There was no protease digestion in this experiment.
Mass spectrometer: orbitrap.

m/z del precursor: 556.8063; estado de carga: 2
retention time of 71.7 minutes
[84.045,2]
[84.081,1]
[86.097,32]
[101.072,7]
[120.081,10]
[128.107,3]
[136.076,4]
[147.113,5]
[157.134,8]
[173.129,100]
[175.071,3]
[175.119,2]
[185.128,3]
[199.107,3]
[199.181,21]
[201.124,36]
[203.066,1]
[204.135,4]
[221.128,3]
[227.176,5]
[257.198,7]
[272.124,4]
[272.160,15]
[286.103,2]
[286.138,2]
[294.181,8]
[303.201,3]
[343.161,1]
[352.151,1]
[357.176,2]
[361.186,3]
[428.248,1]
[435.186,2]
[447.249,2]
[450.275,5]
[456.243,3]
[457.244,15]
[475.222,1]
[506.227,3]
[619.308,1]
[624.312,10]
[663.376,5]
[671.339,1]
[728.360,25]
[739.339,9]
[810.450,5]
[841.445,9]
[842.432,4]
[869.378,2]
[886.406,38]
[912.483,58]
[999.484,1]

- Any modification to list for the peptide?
  None to report.

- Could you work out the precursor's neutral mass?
  Subtract 1.00728 from the m/z and multiply the result by 2: 1111.598 Da.

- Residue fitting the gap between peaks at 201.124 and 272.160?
  The spacing comes out at 71.036. That corresponds to alanine (A), residue mass 71.037.

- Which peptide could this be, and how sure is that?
  TVAIGDVYFK
Confidence: 98%
Not ruled out: none in contention

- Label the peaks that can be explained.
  {"immonium K-NH3": 84.08, "immonium L/I": 86.10, "immonium F": 120.08, "immonium Y": 136.08, "y1": 147.11, "internal-AI-CO": 157.13, "a2": 173.13, "internal-AI": 185.13, "b2": 201.12, "internal-GDV": 272.12, "b3": 272.16, "internal-IGD": 286.14, "y2": 294.18, "internal-AIGD": 357.18, "internal-GDVY": 435.19, "y3": 457.24, "y5": 671.34, "y6": 728.36, "y7": 841.45, "y8": 912.48}
Likely co-fragmented peptide: LIFDNTFSR, charge 2, m/z 556.79; its peaks: y1 175.12, b2 227.18, y5 624.31, y6 739.34, y7 886.41, y8 999.48